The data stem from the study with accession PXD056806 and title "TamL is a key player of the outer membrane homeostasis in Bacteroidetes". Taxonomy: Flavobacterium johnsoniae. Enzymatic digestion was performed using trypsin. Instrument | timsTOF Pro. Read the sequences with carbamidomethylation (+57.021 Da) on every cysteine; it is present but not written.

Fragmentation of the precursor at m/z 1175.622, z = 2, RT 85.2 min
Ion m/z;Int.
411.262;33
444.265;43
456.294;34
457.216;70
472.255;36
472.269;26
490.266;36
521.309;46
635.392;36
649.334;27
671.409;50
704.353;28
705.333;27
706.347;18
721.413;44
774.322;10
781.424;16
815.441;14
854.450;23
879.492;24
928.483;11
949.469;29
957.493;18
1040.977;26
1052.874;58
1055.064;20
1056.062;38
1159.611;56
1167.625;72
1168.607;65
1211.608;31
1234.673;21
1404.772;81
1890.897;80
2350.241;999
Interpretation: IQFTPDLMPSDILGTSIFNLK - very likely
PTMs: none | Formula: C108H172N24O32S | Calculated monoisotopic mass: 2349.2290 Da | Explained intensity: 54% | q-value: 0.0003 | Neutral mass: 2349.229 Da | Residues the ladder does not order: I1-T4, P5-M8, P9-L13, G14-I17, F18-K21
Identified fragments: 2350.241 -> p, 1404.772 -> y13, 521.309 -> y4, 472.255 -> b4-H2O, 490.266 -> b4, 879.492 -> y8